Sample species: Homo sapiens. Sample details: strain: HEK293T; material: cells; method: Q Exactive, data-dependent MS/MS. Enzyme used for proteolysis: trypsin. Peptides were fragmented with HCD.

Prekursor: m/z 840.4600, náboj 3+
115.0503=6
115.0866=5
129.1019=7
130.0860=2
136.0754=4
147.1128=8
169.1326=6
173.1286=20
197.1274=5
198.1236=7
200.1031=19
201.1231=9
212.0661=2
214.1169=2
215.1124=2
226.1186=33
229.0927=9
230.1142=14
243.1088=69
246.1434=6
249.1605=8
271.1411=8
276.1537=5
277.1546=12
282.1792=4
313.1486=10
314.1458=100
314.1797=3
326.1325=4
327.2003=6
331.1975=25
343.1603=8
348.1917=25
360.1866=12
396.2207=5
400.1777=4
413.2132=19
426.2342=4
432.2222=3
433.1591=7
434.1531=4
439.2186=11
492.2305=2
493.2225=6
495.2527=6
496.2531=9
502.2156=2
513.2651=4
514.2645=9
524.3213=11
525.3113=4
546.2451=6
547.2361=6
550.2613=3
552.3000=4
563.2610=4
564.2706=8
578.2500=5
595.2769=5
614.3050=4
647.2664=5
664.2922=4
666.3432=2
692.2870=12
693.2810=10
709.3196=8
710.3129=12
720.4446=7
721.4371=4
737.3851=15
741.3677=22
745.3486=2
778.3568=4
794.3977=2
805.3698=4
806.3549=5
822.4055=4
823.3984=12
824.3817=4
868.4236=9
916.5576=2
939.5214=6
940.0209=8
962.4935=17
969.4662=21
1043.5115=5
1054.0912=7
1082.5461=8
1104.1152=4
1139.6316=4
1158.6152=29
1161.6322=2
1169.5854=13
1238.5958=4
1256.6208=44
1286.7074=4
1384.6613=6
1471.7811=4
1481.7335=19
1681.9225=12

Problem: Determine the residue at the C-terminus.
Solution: K = lysine.

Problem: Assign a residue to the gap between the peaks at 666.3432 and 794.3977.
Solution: The residue matching the gap of 128.0545 is glutamine (Q), residue mass 128.0586.

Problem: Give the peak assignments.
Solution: 115.0503: b1; 129.1019: y1-H2O; 130.0860: y1-NH3; 147.1128: y1; 215.1124: a2; 243.1088: b2; 282.1792: internal-PLA; 314.1458: b3; 314.1797: internal-ANK; 331.1975: y3; 396.2207: internal-PLAN; 413.2132: b4; 426.2342: internal-VTQP; 496.2531: b5-H2O; 514.2645: b5; 524.3213: internal-PLANK; 666.3432: y6; 794.3977: y7; 939.5214: y18(2+); 940.0209: y18(2+) 13C; 962.4935: y9; 1054.0912: y20(2+); 1158.6152: y11; 1286.7074: y12; 1471.7811: y14; 1681.9225: y16

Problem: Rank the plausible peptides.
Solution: (carb)-AQAVTQPVPLANKPVPAQSTFPSK, probability 99%

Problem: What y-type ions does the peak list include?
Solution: y1, y3, y6, y7, y9, y11, y12, y14, y16, y18 and y20.

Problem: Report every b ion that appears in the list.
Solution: b1, b2, b3, b4 and b5.

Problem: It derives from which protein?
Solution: YLP motif-containing protein 1 (YLPM1, P49750), residues 938 to 961.

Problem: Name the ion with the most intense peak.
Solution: At m/z 314.1458 the ion is b3, which denotes the first 3 residues (AQA), charge 1+.